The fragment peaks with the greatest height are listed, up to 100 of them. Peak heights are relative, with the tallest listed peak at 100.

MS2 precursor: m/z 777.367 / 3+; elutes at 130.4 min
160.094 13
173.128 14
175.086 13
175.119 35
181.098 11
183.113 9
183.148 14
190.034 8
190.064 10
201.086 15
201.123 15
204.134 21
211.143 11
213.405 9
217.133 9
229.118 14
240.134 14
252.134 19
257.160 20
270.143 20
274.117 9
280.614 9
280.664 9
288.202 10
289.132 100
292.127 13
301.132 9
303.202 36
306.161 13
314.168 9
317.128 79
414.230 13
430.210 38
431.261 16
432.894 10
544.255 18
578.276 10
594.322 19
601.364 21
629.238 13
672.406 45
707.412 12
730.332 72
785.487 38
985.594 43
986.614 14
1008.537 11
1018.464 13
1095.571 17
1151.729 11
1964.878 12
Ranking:
#1 [Carbamidomethyl]-C[Carbamidomethyl]VLNWFGDWSTEALYQVGK | 0.75
Matched peaks: 204.134 -> y2, 303.202 -> y3, 431.261 -> y4, 594.322 -> y5, 707.412 -> y6, 1008.537 -> y9, 1095.571 -> y10, 317.128 -> b2, 430.210 -> b3, 544.255 -> b4, 730.332 -> b5, 414.230 -> y4-NH3, 190.064 -> a1, 289.132 -> a2, 201.086 -> EA internal, 274.117 -> WS internal, 292.127 -> YQ internal, 301.132 -> NW internal

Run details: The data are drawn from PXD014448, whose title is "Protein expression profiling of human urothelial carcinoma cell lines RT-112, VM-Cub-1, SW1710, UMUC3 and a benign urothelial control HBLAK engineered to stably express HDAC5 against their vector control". The biological source of the sample is Homo sapiens. Sample conditions: strain: UM-UC-3; material: cultured cells; genotype: HDAC5 overexpression (lentiviral); health: urothelial carcinoma; medium: DMEM GlutaMAX with 10% fetal calf serum. Digestion of the proteins employed trypsin. Fragmentation: HCD; instrument: Q Exactive.